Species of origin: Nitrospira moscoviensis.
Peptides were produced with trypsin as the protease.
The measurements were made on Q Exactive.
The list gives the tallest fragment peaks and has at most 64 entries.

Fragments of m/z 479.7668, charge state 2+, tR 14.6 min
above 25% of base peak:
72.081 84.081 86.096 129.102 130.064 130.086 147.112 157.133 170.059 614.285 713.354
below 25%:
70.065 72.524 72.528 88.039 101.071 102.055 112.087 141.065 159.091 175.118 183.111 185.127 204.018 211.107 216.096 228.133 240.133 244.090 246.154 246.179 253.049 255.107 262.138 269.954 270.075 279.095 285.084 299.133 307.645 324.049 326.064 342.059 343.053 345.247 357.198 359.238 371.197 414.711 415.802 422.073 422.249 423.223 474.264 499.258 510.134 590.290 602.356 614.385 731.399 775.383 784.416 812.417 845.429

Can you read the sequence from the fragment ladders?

The uncharged mass of the precursor at m/z 479.7668 (2+) is 957.519 Da.

Take water plus a proton (19.018) as the start and read the y series from the C-terminus:
y1 147.112: +128.094 = K
y2 246.179: +99.067 = V
y3 345.247: +99.068 = V
From: last y ion; to: whole peptide (MH+); difference: 613.28 = a gap that this step does not resolve

b series | from N-terminus | start H+ (1.007):
b? 371.197: +370.190 = a gap that this step does not resolve
b? 499.258: +128.061 = Q
b? 614.285: +115.027 = D
b? 713.354: +99.069 = V
b? 812.417: +99.063 = V
Between the last b ion and the whole peptide (MH+ - H2O): 128.10 = K

Together the steps give (370.190 Da)QDVVK, with each open stretch written as its mass.

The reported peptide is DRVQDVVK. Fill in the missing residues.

DRV accounts for the 370.190 gap (calc. 370.196).
Its calculated mass is 957.524 Da, and the precursor gives 957.519.

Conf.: firm
Labelled peaks: imm V (72.081), b(5) (614.285), y(1) (147.112), imm K-NH3 (84.081), y(1)-NH3 (130.086), y(1)-H2O (129.102), b(6) (713.354), y(2) (246.179), b(4) (499.258), b(7) (812.417), y(7)^2 (422.249), imm Q (101.071), b(3) (371.197), b(5)-NH3^2 (299.133), y(3) (345.247), b(5)^2 (307.645), b(2)-NH3 (255.107), a(1) (88.039), imm R-NH3 (112.087)